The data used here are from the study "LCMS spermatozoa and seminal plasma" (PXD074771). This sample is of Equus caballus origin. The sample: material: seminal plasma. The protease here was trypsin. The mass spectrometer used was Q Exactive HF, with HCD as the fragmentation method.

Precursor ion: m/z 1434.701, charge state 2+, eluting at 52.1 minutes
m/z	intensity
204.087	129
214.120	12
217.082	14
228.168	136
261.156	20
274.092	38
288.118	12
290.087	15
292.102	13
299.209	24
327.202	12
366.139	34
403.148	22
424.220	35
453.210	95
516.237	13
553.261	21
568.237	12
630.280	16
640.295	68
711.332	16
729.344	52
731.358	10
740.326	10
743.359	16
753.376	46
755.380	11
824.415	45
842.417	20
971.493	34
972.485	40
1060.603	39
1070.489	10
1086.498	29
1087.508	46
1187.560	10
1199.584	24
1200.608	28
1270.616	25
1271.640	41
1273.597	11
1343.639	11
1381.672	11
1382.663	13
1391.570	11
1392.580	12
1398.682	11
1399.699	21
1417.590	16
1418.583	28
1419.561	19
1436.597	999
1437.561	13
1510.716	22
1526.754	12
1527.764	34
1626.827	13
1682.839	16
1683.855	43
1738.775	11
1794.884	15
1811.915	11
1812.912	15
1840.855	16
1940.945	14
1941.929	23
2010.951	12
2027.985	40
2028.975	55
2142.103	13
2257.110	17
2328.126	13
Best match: VGGISEADISEQGVQQALDFALSEYNK, probability 0.99
Calculated mass: 2867.3825 Da
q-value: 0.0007
Species: Equus caballus
Residues the ladder does not order: V1-G3, S5-D8, S10-Q12, G13-V14, N26-K27
Matched peaks:
640.295: y5
2028.975: b20-NH3 13C
729.344: b8
753.376: y6
824.415: y7
2027.985: b20-NH3
424.220: y3
971.493: y8
1086.498: y9
1270.616: y11
299.209: a4
1199.584: y10
553.261: y4
261.156: y2
842.417: b9
711.332: b8-H2O
1682.839: y15
327.202: b4
214.120: b3
1526.754: y13
1381.672: y12-NH3
1398.682: y12